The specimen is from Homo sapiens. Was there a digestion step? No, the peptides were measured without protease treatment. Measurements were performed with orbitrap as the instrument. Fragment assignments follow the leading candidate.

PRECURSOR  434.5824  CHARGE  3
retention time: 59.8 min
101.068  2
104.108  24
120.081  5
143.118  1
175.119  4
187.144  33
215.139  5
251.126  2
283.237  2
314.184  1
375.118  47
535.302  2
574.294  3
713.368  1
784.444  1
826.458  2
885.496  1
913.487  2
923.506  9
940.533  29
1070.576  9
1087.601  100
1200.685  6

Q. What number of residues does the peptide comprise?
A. It has 11 residues.

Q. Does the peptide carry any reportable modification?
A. No, there is none to report.

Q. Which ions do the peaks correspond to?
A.
y1	175.12
y5	574.29
y8	940.53
y8(3+)	314.18
y9	1087.60
y10	1200.69
b2	215.14
y6-17	713.37
y7-17	826.46
y8-17	923.51
y9-17	1070.58
y9-18(2+)	535.30
a2	187.14
immonium F	120.08

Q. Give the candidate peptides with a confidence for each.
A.
1) TIFPLRGVNER (near certain, 99%)